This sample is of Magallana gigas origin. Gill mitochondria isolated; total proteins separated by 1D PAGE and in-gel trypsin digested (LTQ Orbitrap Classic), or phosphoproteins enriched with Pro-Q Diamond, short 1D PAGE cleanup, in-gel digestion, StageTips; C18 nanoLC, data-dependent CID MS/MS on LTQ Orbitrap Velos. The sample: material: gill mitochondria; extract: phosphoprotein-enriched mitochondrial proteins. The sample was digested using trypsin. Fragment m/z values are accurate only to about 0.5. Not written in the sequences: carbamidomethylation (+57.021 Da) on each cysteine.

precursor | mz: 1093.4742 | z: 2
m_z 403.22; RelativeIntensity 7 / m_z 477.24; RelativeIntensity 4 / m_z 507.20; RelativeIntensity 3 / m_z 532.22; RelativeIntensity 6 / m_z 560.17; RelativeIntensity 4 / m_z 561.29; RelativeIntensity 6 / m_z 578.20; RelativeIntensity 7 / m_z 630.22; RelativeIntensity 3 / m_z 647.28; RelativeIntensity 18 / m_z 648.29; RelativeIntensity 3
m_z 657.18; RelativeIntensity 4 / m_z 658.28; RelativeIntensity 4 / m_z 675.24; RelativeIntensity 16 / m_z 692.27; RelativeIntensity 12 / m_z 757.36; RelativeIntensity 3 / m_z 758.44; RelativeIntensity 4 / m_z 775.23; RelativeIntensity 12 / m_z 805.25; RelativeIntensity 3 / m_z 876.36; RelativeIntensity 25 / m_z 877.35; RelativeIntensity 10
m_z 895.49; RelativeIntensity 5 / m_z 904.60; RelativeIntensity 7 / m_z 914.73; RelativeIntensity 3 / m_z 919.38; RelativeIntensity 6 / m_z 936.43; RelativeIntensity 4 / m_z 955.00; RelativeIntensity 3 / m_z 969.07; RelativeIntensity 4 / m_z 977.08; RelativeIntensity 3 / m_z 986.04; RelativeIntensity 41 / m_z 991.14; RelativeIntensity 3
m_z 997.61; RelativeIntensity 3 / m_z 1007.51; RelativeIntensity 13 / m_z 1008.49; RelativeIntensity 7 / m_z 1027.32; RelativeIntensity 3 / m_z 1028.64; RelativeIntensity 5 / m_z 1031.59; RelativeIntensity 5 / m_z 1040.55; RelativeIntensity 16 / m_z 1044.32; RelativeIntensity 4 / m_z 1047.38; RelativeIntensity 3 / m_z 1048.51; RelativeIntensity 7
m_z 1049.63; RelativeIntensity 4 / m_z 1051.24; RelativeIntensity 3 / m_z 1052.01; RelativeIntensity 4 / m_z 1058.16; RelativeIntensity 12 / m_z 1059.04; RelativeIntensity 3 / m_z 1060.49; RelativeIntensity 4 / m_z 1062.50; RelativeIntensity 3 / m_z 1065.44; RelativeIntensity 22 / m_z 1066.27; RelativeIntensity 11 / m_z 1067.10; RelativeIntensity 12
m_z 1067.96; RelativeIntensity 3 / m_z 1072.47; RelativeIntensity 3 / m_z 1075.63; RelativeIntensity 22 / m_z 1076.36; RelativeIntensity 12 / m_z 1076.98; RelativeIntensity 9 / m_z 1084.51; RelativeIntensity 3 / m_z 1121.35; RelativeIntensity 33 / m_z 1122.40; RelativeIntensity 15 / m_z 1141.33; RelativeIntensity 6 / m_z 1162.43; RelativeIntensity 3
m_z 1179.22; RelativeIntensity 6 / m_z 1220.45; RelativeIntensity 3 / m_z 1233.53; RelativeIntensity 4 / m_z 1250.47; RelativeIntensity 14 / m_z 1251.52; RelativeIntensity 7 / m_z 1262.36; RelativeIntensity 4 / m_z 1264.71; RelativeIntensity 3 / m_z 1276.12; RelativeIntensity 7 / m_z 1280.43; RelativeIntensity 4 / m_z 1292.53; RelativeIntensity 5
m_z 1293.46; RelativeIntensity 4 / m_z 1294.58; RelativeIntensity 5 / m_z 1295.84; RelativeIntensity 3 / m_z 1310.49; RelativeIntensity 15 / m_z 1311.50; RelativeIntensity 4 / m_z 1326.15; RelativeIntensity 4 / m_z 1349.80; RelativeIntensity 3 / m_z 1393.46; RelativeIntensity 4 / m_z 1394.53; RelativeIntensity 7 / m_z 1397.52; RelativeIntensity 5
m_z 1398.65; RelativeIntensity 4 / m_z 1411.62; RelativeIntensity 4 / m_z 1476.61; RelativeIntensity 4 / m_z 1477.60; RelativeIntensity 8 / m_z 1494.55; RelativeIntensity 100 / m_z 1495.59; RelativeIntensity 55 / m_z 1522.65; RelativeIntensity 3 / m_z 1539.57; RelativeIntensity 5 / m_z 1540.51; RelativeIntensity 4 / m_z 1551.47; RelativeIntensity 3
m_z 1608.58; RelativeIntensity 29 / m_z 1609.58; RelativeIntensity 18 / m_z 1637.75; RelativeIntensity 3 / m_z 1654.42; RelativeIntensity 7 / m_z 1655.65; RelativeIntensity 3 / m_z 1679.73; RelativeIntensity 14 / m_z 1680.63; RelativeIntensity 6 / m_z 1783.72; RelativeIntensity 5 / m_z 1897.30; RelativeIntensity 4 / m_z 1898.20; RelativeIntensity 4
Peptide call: SQYQANPFENMTQDEIDR
Assignment confidence: 99%
Modified residues: none
Calculated monoisotopic mass: 2184.9382 Da
Matched intensity: 70%
Stretches of unproven order: S1-Q2, Y3-Q4, I16-R18
Peaks accounted for:
1494.55,y12
1495.59,y12 isotope
986.04,y16 2+
1121.35,y9
1608.58,y13
876.36,y7
1065.44,b9
1609.58,y13 isotope
647.28,y5
675.24,b6-NH3
1310.49,b11
1122.40,y9 isotope
1679.73,y14
1250.47,y10
1007.51,y8
775.23,y6
692.27,b6
1066.27,b9 isotope
877.35,y7 isotope
1477.60,y12-NH3
403.22,y3
578.20,b5
1251.52,y10 isotope
1394.53,b12-NH3
1008.49,y8 isotope
919.38,b8-NH3
1680.63,y14 isotope
532.22,y4
1539.57,b13
1397.52,y11
1783.72,b15
1292.53,b11-H2O
1411.62,b12
1398.65,y11 isotope
560.17,b5-H2O
1393.46,b12-H2O
1311.50,b11 isotope
1540.51,b13 isotope
936.43,b8
1233.53,y10-NH3
1476.61,y12-H2O
648.29,y5 isotope
757.36,y6-H2O
1162.43,b10-NH3
1522.65,b13-NH3
507.20,b4
630.22,y5-NH3
1084.51,parent-H2O 2+
1047.38,b9-H2O